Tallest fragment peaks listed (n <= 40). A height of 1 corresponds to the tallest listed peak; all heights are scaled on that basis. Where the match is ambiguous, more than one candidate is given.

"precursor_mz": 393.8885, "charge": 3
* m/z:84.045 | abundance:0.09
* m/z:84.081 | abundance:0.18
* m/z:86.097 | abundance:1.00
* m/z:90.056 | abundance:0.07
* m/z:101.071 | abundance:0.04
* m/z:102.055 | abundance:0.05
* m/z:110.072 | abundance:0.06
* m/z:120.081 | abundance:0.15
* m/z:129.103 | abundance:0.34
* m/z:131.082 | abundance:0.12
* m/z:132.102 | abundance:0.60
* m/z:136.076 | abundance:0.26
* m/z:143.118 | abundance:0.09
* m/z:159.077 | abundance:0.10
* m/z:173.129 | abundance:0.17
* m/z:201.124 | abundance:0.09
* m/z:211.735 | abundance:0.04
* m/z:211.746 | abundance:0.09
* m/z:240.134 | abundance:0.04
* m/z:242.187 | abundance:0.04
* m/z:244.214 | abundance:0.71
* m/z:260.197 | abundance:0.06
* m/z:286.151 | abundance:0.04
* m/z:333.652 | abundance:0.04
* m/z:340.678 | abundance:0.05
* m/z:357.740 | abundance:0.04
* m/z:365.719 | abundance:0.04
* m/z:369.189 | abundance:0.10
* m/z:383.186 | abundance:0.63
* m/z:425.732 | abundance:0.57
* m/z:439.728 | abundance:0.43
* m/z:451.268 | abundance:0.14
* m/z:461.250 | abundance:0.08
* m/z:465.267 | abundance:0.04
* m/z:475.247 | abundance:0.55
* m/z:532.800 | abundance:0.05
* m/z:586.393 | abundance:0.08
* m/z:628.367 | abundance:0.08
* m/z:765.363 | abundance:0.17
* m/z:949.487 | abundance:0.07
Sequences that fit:
* VEGREHGIAVL (prob. 0.99)
Chemical formula: C51H86N16O16
Calculated mass: 1178.6408 Da
Precursor mass error: +2.5 ppm
Backbone bonds with an ion: 4 of 10
Protein: Obscurin-like protein 1 (OBSL1, O75147)
Stretches of unproven order: V1-G7
Peak annotations: 132.102 -> y1 | 765.363 -> b7 | 383.186 -> b7 2+ | 439.728 -> b8 2+ | 949.487 -> b9 | 475.247 -> b9 2+ | 201.124 -> a2 | 286.151 -> int(RE) | 84.045 -> imm. E-H2O | 86.097 -> imm. L/I | 102.055 -> imm. E | 110.072 -> imm. H

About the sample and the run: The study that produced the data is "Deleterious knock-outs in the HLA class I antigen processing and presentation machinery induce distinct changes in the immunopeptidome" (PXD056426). The origin of the sample is Homo sapiens. Proteolytic digestion was not part of the sample preparation. Spectra were recorded on Q Exactive HF using HCD fragmentation.